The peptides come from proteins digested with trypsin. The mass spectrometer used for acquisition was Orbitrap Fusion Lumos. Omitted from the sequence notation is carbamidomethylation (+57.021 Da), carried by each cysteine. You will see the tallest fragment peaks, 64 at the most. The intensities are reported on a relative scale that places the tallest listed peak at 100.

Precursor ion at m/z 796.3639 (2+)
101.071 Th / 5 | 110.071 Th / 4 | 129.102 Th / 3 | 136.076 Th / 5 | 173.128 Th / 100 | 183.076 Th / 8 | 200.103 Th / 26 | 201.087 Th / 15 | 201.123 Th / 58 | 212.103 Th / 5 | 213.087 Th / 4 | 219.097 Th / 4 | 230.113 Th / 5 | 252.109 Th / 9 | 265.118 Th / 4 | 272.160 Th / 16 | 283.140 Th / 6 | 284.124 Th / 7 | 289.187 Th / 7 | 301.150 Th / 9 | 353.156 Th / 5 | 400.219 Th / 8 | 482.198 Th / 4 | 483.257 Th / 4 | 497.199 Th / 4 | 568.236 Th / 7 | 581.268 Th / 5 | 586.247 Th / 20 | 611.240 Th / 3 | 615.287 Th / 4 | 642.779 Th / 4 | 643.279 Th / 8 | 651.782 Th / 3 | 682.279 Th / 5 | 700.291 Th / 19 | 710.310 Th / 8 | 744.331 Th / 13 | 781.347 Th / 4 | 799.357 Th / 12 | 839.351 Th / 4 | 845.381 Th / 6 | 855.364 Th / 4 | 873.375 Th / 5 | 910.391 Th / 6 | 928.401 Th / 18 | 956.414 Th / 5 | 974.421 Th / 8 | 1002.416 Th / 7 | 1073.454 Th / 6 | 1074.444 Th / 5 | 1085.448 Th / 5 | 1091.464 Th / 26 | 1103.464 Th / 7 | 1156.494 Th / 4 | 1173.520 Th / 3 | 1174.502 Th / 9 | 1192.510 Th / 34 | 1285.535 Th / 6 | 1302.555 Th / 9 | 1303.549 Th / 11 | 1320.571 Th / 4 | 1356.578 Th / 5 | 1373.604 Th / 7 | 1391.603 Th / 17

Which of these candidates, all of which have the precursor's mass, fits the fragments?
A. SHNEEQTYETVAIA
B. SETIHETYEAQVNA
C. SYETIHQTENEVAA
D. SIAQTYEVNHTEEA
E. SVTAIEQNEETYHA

(D)
b and y ions matched: 0 for A, 1 for B, 0 for C, 12 for D and 0 for E.

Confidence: almost certain
Ions assigned: 101.071 imm Q | 110.071 imm H | 136.076 imm Y | 173.128 a2 | 200.103 int(AQ) | 201.087 y2-H2O | 201.123 b2 | 212.103 int(QT-H2O) | 219.097 y2 | 230.113 int(QT) | 252.109 int(NH) | 265.118 int(TY) | 272.160 b3 | 283.140 int(AQT-H2O) | 301.150 int(AQT) | 353.156 int(NHT) | 400.219 b4 | 482.198 int(NHTE) | 483.257 b5-H2O | 497.199 int(HTEE) | 568.236 y5-H2O | 586.247 y5 | 651.782 y11-H2O++ | 682.279 y6-H2O | 700.291 y6 | 744.331 y13-NH3++ | 781.347 y7-H2O | 799.357 y7 | 910.391 y8-H2O | 928.401 y8 | 1073.454 y9-H2O | 1074.444 y9-NH3 | 1091.464 y9 | 1174.502 y10-H2O | 1192.510 y10 | 1302.555 y11-H2O | 1303.549 y11-NH3 | 1320.571 y11 | 1373.604 y12-H2O | 1391.603 y12